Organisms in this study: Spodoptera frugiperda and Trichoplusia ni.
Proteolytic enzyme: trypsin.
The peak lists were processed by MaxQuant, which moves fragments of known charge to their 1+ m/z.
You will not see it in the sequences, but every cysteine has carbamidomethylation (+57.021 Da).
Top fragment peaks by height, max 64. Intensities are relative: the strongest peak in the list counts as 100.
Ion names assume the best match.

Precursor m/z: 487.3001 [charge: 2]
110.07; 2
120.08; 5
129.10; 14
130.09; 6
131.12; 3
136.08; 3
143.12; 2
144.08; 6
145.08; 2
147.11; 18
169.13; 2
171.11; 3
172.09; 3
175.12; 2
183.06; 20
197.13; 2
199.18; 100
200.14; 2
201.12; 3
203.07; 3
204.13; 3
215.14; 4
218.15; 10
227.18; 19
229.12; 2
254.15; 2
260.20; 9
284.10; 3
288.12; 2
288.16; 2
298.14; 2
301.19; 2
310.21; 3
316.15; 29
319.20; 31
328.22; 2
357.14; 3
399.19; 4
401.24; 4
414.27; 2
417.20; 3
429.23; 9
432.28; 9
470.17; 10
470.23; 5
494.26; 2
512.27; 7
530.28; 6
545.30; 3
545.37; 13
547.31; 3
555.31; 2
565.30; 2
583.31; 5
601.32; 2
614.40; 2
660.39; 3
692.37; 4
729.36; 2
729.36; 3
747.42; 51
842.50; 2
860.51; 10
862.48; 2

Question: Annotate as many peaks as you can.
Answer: y1+ +K at 147.11 | y2+ +A at 218.15 | y3+ +T at 319.20 | y4+ +L at 432.28 | y5+ +L at 545.37 | y6+ +D at 660.39 | y7+ +S at 747.42 | y8+ +I at 860.51 | b2+ +II at 227.18 | b4+ +SD at 429.23 | y1-H2O+ at 129.10 | y1-NH3+ at 130.09 | y2-H2O+ at 200.14 | y2-NH3+ at 201.12 | y3-H2O+ at 301.19 | y4-H2O+ at 414.27 | y8-H2O+ at 842.50 | a2+ at 199.18 | a4+ at 401.24 | internal-LT-H2O at 197.13 | internal-SD at 203.07 | internal-LT at 215.14 | internal-DL at 229.12 | internal-ISD-H2O at 298.14 | internal-LLT-H2O at 310.21 | internal-ISD at 316.15 | internal-LLT at 328.22

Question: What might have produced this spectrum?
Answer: {"IISDLLTAK": "99%"}